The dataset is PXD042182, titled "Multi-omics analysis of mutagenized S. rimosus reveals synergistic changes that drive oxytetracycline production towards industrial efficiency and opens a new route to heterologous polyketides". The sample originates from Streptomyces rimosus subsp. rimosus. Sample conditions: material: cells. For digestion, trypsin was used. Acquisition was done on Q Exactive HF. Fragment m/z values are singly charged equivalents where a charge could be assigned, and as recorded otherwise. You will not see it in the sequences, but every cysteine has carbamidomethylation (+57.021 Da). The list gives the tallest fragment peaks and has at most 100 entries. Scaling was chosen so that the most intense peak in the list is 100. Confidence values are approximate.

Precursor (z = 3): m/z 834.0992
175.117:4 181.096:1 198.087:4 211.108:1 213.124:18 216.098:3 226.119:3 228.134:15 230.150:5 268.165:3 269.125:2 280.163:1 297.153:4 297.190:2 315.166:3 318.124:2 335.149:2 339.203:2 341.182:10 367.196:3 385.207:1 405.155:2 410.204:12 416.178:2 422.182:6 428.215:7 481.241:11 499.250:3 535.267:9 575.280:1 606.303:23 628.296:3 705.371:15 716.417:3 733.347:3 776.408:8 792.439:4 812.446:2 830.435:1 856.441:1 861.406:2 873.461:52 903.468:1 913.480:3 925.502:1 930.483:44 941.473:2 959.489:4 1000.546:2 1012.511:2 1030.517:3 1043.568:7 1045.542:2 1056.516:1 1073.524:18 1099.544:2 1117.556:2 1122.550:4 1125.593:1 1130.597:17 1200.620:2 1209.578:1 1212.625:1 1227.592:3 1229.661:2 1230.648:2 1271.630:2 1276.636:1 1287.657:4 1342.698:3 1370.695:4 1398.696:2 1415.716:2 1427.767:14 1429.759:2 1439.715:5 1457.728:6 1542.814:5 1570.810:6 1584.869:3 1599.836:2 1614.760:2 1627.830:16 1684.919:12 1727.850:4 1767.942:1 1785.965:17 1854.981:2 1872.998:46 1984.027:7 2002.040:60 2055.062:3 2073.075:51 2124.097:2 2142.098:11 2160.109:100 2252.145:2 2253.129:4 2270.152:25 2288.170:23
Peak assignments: 175.117 (y1) | 198.087 (int QS-H2O) | 213.124 (b2) | 216.098 (int QS) | 226.119 (int GPA) | 228.134 (int VQ) | 268.165 (int LGP) | 297.153 (int VQS-H2O) | 315.166 (int VQS) | 318.124 (y2-NH3) | 335.149 (y2) | 339.203 (int LGPA) | 341.182 (b3) | 385.207 (int PTVS) | 405.155 (y3-NH3) | 410.204 (b4-H2O) | 416.178 (int QSAE) | 422.182 (y3) | 428.215 (b4) | 481.241 (b5-H2O) | 499.250 (b5) | 535.267 (y4) | 606.303 (y5) | 628.296 (b6) | 705.371 (y6) | 776.408 (y7) | 792.439 (y15^2) | 856.441 (y8-NH3) | 873.461 (y8) | 930.483 (y9) | 1043.568 (y10) | 1073.524 (b10) | 1130.597 (y11) | 1229.661 (y12) | 1271.630 (b12) | 1342.698 (a13) | 1370.695 (b13) | 1427.767 (y14) | 1439.715 (b14-H2O) | 1457.728 (b14) | 1542.814 (a15) | 1570.810 (b15) | 1599.836 (a16) | 1627.830 (b16) | 1684.919 (y16) | 1767.942 (y17-H2O) | 1785.965 (y17) | 1854.981 (y18-H2O) | 1872.998 (y18) | 1984.027 (y19-H2O) | 2002.040 (y19) | 2055.062 (y20-H2O) | 2073.075 (y20) | 2142.098 (y21-H2O) | 2160.109 (y21) | 2270.152 (y22-H2O) | 2288.170 (y22)
Proposed peptide: (+42.01)-AVQSAESTTRPTVSLGPAVALSCR 99%
Formula: C104H178N32O37S
Bonds covered: 21 of 23
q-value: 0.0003
Source protein: Threonine synthase (thrC3, A0ABY3Z0Q9)
Neutral mass: 2499.276 Da
Residues whose order the peaks leave open: A1-V2, P11-T12